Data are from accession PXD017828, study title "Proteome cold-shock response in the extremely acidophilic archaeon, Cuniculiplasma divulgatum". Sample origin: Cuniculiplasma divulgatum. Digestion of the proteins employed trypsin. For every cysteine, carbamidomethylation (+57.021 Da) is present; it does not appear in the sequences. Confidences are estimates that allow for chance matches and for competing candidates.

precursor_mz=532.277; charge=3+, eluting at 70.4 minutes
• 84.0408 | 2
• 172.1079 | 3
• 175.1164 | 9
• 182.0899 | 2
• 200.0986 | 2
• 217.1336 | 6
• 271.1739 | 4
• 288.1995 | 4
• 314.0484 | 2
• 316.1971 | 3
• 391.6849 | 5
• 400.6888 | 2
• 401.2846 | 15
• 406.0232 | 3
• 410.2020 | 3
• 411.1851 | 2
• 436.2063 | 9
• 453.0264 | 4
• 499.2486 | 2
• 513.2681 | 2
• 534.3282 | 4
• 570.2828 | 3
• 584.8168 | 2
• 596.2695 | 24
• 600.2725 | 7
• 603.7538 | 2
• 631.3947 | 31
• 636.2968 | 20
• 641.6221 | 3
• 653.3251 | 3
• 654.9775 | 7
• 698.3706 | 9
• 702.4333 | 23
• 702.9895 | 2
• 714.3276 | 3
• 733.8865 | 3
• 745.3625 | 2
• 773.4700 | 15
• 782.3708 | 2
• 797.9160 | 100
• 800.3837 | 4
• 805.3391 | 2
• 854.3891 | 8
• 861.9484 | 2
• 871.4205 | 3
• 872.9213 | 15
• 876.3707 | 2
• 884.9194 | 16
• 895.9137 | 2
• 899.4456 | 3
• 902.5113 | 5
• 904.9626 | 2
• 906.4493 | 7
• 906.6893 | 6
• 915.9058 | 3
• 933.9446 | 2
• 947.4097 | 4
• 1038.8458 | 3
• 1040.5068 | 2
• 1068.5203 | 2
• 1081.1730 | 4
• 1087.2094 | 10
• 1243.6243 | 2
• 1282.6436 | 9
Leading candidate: QAIDAATEAAVMILR and a sodium ion in place of a proton (+21.982 Da), position not fixed by the fragments - 90%
Measured neutral mass: 1593.809 Da
Marked peaks: 175.12: y1, 288.20: y2, 401.28: y3, 631.39: y5, 316.20: y5^2, 702.43: y6, 773.47: y7, 513.27: y9^2, 1282.64: y12, 698.37: y13^2, 733.89: y14^2, 200.10: b2, 499.25: b5, 570.28: b6, 271.17: y2-NH3, 182.09: b2-H2O, 410.20: b4-H2O, 411.19: b4-NH3, 653.33: b7-H2O, 805.34: b8-NH3, 876.37: b9-NH3, 947.41: b10-NH3, 172.11: a2, 797.92: prec^2